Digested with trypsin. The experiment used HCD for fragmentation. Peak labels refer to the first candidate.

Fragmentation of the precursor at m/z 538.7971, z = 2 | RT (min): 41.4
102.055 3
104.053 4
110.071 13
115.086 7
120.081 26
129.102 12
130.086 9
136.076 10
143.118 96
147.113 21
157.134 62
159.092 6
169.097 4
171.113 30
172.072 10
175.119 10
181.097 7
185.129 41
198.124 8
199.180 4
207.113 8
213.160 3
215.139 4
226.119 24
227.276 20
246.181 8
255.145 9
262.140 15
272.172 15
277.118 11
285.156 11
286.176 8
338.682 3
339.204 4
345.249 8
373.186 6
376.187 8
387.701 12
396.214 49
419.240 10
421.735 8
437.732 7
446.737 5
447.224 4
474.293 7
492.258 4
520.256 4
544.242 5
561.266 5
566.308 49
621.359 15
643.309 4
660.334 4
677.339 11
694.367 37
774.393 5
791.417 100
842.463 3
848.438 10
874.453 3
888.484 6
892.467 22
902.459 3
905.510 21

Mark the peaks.
y1 +R 175.119 | y2 +P 272.172 | y3 +F 419.240 | y4 +F 566.308 | y5 +Q 694.367 | y6 +P 791.417 | y6^2 396.214 | y7 +T 892.467 | y7^2 446.737 | b2 +AL 185.129 | b3 +T 286.176 | y2-NH3 255.145 | y5-NH3 677.339 | y6-NH3 774.393 | y6-NH3^2 387.701 | y7-H2O 874.453 | y7-H2O^2 437.732 | a2 157.134 | int. PQ-CO 198.124 | int. LT 215.139 | int. PQ 226.119 | int. PQF 373.186 | int. PQFF 520.256 | F immonium 120.081

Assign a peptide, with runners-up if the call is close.
  ALTPQFFPR [99%]

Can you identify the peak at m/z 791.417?
m/z 791.417 is assigned as y6, that is, the last 6 residues (PQFFPR), charge 1+.

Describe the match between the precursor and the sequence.
Error -1.7 ppm vs. calculated m/z 538.7980.

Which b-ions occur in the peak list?
b2 and b3.